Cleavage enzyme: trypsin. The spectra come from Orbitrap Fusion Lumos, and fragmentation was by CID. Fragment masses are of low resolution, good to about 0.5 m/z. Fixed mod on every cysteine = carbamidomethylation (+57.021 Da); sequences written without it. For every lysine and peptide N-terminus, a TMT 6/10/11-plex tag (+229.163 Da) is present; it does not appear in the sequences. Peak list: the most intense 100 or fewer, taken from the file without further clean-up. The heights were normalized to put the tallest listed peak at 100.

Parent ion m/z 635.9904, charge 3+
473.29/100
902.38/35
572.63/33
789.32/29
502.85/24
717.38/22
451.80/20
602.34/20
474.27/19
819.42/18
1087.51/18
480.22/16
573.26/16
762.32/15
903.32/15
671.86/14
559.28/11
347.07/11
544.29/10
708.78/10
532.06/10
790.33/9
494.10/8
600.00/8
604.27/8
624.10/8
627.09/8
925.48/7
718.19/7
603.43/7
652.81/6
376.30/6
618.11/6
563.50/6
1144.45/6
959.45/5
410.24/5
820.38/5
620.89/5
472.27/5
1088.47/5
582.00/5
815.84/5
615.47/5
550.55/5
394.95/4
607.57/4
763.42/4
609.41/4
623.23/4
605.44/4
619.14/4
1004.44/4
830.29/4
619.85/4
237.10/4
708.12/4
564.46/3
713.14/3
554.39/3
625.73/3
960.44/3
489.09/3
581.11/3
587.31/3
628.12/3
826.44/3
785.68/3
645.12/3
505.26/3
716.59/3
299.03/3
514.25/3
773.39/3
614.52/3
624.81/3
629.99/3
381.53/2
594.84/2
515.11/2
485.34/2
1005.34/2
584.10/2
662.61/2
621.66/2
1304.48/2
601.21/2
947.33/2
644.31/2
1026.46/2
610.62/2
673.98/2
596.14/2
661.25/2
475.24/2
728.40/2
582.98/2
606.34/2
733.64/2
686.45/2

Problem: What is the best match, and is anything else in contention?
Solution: CDVGGALGQGCEPK [99%]

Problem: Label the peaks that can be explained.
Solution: y1 376.30, b7++ 451.80, y2 473.29, y2 isotope 474.27, b8++ 480.22, y7++ 502.85, b2 505.26, b9++ 544.29, y8++ 559.28, b10++ 572.63, y9++ 594.84, y3 602.34, y3 isotope 603.43, b3 604.27, b3 isotope 605.44, b11++ 652.81, b4 661.25, b12-H2O++ or b12-NH3++ 708.78, b12++ 717.38, y4 762.32, y4 isotope 763.42, b6 789.32, b6 isotope 790.33, y5 819.42, y5 isotope 820.38, b7 902.38, b7 isotope 903.32, b8 959.45, b8 isotope 960.44, y7 1004.44, y7 isotope 1005.34, b9 1087.51, b9 isotope 1088.47, b10 1144.45, b11 1304.48

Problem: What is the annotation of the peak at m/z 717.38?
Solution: The identity of the m/z 717.38 peak is b12++: the first 12 residues (CDVGGALGQGCE), charge 2+.

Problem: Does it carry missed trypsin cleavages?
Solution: There are none.

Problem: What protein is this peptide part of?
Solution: Laminin subunit alpha-5 (Lama5, Q61001), residues 836 to 849.